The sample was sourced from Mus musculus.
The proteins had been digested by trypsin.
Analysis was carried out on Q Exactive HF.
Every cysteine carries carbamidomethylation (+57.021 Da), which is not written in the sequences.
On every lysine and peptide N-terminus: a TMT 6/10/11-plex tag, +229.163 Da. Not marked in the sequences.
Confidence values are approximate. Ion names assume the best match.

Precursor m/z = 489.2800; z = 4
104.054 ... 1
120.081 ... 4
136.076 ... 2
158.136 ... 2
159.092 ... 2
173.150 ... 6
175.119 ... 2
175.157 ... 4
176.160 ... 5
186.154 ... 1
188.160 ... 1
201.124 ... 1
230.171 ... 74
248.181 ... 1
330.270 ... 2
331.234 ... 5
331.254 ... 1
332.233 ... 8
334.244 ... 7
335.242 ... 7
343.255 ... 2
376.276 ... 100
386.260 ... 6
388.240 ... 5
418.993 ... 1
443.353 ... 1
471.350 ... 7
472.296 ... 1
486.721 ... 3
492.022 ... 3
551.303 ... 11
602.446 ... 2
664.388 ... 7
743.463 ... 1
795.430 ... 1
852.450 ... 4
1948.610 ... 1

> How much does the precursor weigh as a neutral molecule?
Computed: 1953.091 Da. Method: (m/z − 1.00728) × 4.

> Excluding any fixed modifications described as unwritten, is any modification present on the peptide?
No reportable modification.

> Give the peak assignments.
m/z 376.276: y1
m/z 602.446: y3
m/z 388.240: b2
m/z 551.303: b3
m/z 664.388: b4
m/z 795.430: b5
m/z 852.450: b6
m/z 471.350: y2-H2O
m/z 104.054: imm(M)
m/z 136.076: imm(Y)
m/z 230.171: whole tag

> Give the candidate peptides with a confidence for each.
SAYLMGLNSADLLK
How sure: 90%

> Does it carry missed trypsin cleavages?
No site was missed.

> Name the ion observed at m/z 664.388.
Peak at m/z 664.388, assigned b4: the first 4 residues (SAYL), charge 1+.

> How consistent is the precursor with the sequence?
The calculated value is m/z 489.2825, and the resulting error is -5.2 ppm.

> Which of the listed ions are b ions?
b2, b3, b4, b5 and b6.